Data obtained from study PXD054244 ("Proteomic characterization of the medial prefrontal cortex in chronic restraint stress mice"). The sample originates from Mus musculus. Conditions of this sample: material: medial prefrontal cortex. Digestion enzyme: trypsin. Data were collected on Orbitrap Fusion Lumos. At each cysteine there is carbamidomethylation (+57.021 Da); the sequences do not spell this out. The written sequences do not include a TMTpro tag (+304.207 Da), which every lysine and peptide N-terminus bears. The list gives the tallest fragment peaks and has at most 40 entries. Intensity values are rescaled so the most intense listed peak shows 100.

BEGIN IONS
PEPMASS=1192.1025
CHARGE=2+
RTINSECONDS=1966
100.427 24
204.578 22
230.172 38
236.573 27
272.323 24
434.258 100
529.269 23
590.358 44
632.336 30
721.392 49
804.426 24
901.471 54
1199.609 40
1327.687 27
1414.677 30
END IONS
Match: EVGMTFSQGPGSPATTASPTR (high, 90%)
Share of listed intensity explained: 67%
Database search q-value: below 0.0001
Protein: Protein bassoon (Bsn, O88737)
Precursor neutral mass: 2382.190 Da
Residues whose order the peaks leave open: V2-G3, T5-F6, S7-Q8, G9-S12, A14-T15, T16-R21
Explained peaks: 434.258 b1 | 590.358 b3 | 632.336 y6 | 721.392 b4 | 804.426 y8 | 901.471 y9 | 1199.609 y13 | 1414.677 y15